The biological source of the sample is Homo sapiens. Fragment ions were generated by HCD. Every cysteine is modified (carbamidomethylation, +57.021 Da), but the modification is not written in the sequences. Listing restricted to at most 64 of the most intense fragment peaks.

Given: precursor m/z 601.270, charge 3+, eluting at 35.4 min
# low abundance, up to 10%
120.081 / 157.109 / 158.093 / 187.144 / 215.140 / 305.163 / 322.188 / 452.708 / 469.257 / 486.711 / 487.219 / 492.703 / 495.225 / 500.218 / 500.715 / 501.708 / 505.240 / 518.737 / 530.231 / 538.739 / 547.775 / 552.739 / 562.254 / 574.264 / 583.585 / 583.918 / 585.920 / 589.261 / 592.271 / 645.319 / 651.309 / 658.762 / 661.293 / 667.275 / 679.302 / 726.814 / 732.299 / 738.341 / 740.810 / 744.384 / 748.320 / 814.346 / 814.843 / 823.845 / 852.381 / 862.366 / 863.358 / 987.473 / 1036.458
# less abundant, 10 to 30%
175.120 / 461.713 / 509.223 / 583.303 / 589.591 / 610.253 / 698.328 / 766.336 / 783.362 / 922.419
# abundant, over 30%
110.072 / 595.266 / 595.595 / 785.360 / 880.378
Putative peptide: RSSSSSSSNHSDNFFR, 99%
Theoretical neutral mass: 1800.7776 Da
Intensity explained: 80%
Bonds covered: 11 of 15
Measured neutral mass: 1800.788 Da
Order not shown by the fragments: R1-S5
Explained peaks:
precursor-NH3+++ 595.595
y6 785.360
b9 880.378
precursor-H2O+++ 595.266
imm(H) 110.072
y7++ 461.713
y4 583.303
y5 698.328
y1 175.120
b10++ 509.223
y7 922.419
b12++ 610.253
b8 766.336
a9 852.381
b11++ 552.739
b13++ 667.275
y7-H2O++ 452.708
b7 679.302
imm(F) 120.081
b14++ 740.810
b6 592.271
a8 738.341
b15++ isotope 814.843
b9-NH3 863.358
b10-NH3++ 500.715
y8++ 518.737
b8-H2O 748.320
b5 505.240
y9++ 562.254
b6-H2O 574.264
b15++ 814.346
y2 322.188
a7 651.309
b7-H2O 661.293
b9-H2O 862.366
y8 1036.458
y2-NH3 305.163
y1-NH3 158.093
b13-NH3++ 658.762
y1-H2O 157.109
y3 469.257
b14-NH3++ 732.299
b10-H2O++ 500.218